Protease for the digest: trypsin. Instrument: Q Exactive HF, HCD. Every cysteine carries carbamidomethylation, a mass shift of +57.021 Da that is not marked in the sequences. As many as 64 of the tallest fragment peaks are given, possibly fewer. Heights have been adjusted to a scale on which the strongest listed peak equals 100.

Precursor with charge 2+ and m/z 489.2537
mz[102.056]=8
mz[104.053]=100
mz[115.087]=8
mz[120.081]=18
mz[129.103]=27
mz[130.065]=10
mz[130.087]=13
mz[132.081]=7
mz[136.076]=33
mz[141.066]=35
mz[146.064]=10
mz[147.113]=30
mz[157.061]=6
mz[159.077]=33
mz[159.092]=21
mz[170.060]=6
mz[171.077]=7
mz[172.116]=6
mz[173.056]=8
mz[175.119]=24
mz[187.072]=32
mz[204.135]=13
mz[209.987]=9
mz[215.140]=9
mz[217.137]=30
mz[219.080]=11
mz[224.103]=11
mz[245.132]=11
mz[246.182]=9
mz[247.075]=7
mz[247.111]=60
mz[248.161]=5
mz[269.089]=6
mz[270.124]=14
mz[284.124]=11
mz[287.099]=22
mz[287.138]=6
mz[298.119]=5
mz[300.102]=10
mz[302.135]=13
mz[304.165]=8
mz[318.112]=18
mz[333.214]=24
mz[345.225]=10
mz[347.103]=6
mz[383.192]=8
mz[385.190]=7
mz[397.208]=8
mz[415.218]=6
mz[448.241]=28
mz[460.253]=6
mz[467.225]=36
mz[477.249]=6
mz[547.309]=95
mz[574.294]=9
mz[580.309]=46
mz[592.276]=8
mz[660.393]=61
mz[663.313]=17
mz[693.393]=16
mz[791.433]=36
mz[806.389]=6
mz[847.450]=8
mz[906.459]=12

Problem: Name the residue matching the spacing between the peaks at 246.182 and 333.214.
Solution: Gap 87.032: serine (S), residue mass 87.032.

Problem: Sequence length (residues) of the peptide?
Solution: 9 residues.

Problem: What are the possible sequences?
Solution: ADMIVDSVK, very high

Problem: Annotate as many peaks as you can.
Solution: immonium M at 104.053, y1-H2O at 129.103, y1-NH3 at 130.087, y1 at 147.113, a2 at 159.077, b2 at 187.072, internal MI-CO at 217.137, internal DM-CO at 219.080, internal MI at 245.132, y2 at 246.182, internal DM at 247.075, internal VDS-H2O at 284.124, b3-H2O at 300.102, internal VDS at 302.135, b3 at 318.112, y3 at 333.214, internal IVDS at 415.218, y4 at 448.241, y5 at 547.309, y6 at 660.393, y7 at 791.433, y8 at 906.459

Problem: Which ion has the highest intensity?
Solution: The m/z 104.053 peak is immonium M, meaning the immonium ion of methionine.

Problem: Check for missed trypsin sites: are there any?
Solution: Zero.

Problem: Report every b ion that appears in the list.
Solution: b2 and b3.

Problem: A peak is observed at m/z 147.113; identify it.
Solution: Peak at m/z 147.113, assigned y1: the last residue (K), charge 1+.